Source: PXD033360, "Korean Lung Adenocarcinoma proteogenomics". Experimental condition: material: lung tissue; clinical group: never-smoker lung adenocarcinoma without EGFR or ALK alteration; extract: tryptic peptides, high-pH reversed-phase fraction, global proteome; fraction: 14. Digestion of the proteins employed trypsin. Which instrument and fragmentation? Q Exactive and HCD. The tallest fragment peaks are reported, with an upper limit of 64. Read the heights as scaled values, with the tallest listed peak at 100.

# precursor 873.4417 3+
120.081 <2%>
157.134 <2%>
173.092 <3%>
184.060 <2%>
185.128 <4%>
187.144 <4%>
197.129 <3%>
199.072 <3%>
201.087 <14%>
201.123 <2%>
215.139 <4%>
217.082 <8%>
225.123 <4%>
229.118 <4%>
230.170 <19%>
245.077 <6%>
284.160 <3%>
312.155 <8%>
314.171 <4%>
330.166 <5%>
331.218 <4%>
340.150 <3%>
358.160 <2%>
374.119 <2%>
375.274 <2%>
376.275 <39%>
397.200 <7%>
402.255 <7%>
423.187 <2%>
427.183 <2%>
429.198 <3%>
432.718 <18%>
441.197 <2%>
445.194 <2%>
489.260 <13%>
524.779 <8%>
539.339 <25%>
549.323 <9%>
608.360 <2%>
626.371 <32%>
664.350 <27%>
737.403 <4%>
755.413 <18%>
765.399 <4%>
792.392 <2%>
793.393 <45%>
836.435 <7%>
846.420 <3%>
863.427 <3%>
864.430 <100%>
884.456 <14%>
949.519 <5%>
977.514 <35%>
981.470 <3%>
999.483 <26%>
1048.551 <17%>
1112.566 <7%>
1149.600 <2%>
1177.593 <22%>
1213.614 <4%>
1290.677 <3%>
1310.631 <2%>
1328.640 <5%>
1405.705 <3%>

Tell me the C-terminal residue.
Lysine, i.e. K.

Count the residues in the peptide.
It has 19 residues.

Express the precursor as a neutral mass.
Result 2617.303 Da; calc: (m/z − 1.00728) × 3.

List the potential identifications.
(+229.16)-TAFDEAIAELDTLS(+27.99)EESYK(+229.16) (strong)

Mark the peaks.
F immonium 120.081, int AI-CO 157.134, int EA-CO 173.092, int AI 185.128, int TL-CO 187.144, int TL-H2O 197.129, int DT-H2O 199.072, int EA 201.087, int LD-CO 201.123, int TL 215.139, int DT 217.082, int LD 229.118, tag ion 230.170, int DE 245.077, int LDT-H2O 312.155, int EAI 314.171, int LDT 330.166, b1 331.218, int ELD-H2O 340.150, int ELD 358.160, int S(+27.99)EE 374.119, y1 376.275, b2 402.255, int DEAI 429.198, int DTLS(+27.99) 445.194, y2 539.339, b3 549.323, y3-H2O 608.360, y3 626.371, b4 664.350, y4-H2O 737.403, y4 755.413, a5 765.399, b5 793.393, a6 836.435, b6-H2O 846.420, b6 864.430, y5 884.456, a7 949.519, b7 977.514, y6-H2O 981.470, y6 999.483, b8 1048.551, y7 1112.566, a9 1149.600, b9 1177.593, y8 1213.614, b10 1290.677, y9-H2O 1310.631, y9 1328.640, b11 1405.705

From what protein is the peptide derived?
14-3-3 protein zeta/delta (YWHAZ, P63104), residues 194 to 212.